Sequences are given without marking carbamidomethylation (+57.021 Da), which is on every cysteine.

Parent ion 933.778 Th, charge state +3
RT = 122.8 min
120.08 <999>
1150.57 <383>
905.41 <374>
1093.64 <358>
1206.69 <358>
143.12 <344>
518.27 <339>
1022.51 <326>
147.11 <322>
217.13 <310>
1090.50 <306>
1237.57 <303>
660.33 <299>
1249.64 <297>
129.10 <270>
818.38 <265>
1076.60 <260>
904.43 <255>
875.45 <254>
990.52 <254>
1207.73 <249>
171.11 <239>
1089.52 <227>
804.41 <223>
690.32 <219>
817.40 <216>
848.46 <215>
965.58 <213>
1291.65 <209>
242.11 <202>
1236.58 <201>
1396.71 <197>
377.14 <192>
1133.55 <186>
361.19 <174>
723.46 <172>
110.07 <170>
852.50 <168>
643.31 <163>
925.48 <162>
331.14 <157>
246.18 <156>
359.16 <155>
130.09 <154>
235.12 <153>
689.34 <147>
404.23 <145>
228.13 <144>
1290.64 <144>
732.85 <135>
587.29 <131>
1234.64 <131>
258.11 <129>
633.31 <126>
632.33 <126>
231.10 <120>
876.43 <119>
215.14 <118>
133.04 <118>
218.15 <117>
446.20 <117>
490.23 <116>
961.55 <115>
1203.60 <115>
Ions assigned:
mz,ion
147.11,y1
218.15,y2
404.23,y3
518.27,y4
632.33,y5
689.34,y6
817.40,y8
904.43,y9
1089.52,y11
1236.58,y12
905.41,y17^2
242.11,b3
446.20,b5
990.52,b9
732.85,b13^2
129.10,y1-18
130.09,y1-17
120.08,imm F
Best hit: SGPFGQIFRPDN(+0.98)FVFGQSGAGNNWAK (65%); SGPFGQ(+0.98)IFRPDNFVFGQSGAGNNWAK (5%)
The site of the modification is ambiguous.

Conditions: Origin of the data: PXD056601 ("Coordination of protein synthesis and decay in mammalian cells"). Sample source (organism): Mus musculus. The proteins were cleaved with trypsin. The spectra come from Orbitrap Exploris 480, and fragmentation was by HCD.